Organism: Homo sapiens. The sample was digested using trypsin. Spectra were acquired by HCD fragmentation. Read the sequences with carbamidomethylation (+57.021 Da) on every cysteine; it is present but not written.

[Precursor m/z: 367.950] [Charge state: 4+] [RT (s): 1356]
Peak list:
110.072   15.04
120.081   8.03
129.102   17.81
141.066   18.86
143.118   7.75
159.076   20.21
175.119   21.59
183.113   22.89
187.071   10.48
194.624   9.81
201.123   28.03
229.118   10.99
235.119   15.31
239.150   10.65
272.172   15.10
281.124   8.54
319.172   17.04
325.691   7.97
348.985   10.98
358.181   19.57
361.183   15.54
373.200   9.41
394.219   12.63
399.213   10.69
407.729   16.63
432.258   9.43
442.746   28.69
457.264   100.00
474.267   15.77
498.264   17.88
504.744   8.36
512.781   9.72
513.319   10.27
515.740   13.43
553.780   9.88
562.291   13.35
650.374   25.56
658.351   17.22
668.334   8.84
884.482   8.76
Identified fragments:
175.119 → y1 +R
272.172 → y2 +P
513.319 → y4 +QL
650.374 → y5 +H
325.691 → y5 2+
394.219 → y6 2+ +H
884.482 → y7 +P
442.746 → y7 2+
229.118 → b2 +VE
498.264 → y8-NH3 2+
562.291 → y9-H2O 2+
201.123 → a2
110.072 → imm(H)
Best match: VEVEQPHHQLPR
Probability correct: 90%
Elemental formula: C64H101N21O19; Share of listed intensity explained: 33%; From protein: Zinc finger CCHC domain-containing protein 14 (ZCCHC14, Q8WYQ9); Observed mass: 1467.771 Da